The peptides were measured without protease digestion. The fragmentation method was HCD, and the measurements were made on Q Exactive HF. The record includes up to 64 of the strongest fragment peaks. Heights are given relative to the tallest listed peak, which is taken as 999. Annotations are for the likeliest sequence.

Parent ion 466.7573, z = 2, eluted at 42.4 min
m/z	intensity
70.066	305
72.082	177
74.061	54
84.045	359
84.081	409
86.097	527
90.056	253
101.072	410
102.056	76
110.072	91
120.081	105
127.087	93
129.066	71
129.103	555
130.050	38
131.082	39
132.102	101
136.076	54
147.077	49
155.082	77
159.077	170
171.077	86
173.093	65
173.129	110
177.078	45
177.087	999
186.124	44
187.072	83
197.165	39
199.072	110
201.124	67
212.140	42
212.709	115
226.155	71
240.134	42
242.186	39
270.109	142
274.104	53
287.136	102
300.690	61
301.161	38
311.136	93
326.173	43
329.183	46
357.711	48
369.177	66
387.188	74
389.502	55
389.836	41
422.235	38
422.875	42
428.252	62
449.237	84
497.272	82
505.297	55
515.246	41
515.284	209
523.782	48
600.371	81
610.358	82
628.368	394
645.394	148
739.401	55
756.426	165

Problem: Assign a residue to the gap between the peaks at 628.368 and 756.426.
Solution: The observed gap, 128.058, agrees with the residue mass of glutamine (Q), 128.059.

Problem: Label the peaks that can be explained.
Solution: y1 +A at 90.056; y2 +S at 177.087; b2 +KL at 242.186; b4 +GE at 428.252; b5 +S at 515.284; b6 +L at 628.368; b7 +Q at 756.426; b8(2+) +S at 422.235; y2-18 at 159.077; y3-18 at 287.136; b5-18 at 497.272; b6-18 at 610.358; b7-17 at 739.401; a6 at 600.371; internal GES at 274.104; internal SLQ at 329.183; internal LGES at 387.188; imm(E-18) at 84.045; imm(K-17) at 84.081; imm(L/I) at 86.097; imm(Q) at 101.072; imm(E) at 102.056

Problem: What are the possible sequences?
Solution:
1. KLGESLQSA	high, 99%